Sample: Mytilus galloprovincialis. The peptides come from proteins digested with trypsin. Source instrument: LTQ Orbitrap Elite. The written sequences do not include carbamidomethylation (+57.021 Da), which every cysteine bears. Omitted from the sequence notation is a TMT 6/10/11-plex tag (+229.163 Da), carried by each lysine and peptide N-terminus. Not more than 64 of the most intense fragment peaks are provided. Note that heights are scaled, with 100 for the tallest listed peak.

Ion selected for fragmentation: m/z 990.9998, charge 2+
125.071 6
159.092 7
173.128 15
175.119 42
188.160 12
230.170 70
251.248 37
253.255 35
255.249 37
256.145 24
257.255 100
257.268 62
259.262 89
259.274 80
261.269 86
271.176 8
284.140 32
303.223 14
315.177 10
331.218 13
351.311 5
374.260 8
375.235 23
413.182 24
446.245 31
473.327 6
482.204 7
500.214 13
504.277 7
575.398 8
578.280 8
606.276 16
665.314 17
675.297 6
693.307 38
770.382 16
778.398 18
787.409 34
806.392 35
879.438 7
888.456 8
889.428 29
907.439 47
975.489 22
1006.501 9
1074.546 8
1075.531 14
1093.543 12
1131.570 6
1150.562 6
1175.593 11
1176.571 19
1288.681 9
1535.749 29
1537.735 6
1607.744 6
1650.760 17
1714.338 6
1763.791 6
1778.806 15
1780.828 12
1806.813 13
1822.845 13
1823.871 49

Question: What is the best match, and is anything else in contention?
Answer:
#1 TDCSLTVSTPWESLR: 99%

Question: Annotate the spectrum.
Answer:
immonium W 159.09
y1 175.12
tag ion 230.17
y2-NH3 271.18
a1 303.22
b1 331.22
y3 375.24
PWE internal 413.18
b2 446.25
PWES internal 500.21
y4 504.28
a3 578.28
b3 606.28
a4 665.31
b4-H2O 675.30
b4 693.31
y6-NH3 770.38
a5 778.40
y6 787.41
b5 806.39
a6 879.44
y7 888.46
b6-H2O 889.43
b6 907.44
y8 975.49
b7 1006.50
b8-H2O 1075.53
b8 1093.54
y10 1175.59
b9-H2O 1176.57
y11 1288.68
y13 1535.75

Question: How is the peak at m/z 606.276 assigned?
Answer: The identity of the m/z 606.276 peak is b3: the first 3 residues (TDC), charge 1+.

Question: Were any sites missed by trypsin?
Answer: No site was missed.